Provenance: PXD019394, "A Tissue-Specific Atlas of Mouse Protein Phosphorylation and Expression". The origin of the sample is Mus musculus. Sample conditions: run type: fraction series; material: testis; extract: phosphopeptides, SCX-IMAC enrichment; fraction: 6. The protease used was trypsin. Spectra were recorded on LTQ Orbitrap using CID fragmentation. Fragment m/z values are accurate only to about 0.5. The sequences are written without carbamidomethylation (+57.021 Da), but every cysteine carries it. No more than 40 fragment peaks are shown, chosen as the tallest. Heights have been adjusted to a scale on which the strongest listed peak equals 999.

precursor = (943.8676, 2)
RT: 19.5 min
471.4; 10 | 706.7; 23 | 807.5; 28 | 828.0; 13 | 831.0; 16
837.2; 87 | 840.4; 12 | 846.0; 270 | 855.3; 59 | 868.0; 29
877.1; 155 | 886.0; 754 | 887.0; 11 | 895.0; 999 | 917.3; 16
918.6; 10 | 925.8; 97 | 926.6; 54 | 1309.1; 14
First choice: SRTGS[Phospho]ESS[Phospho]QTGASATSGR (15%); alternatively SRTGS[Phospho]ES[Phospho]SQTGASATSGR (10%); alternatively S[Phospho]RTGSESS[Phospho]QTGASATSGR (10%); alternatively S[Phospho]RTGSES[Phospho]SQTGASATSGR (10%)
Labelled peaks, taking the likeliest candidate: 706.7 y8, 807.5 y9, 471.4 b5-H3PO4, 895.0 precursor-H3PO4 2+